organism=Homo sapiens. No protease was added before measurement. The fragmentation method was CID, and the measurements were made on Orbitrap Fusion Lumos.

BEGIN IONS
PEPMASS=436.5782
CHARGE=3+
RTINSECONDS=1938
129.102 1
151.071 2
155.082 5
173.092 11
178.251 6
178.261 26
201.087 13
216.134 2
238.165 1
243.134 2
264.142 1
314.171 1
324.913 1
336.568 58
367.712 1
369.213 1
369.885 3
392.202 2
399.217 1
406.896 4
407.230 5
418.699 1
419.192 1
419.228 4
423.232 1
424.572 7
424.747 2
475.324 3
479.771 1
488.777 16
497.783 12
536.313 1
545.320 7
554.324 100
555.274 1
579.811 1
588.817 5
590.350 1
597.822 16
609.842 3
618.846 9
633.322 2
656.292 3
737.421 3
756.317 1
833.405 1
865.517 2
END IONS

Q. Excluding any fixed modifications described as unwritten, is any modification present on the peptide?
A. No, none.

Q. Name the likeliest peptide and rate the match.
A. AEIEKFDKSKL
Chance of being right: 99%
Next best: none close

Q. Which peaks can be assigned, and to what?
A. y9++ 554.324; y8-H2O++ 488.777; b2 201.087; y8++ 497.783; a2 173.092; y10++ 618.846; y9-H2O++ 545.320; b10++ 588.817; y4 475.324; y6 737.421; y10-H2O++ 609.842; y9+++ 369.885; int. KS 216.134; y7 865.517; int. EI 243.134; y7-NH3++ 424.747; b7 833.405; y5 590.350; y6++ 369.213; b3 314.171; y4++ 238.165; b10-H2O++ 579.811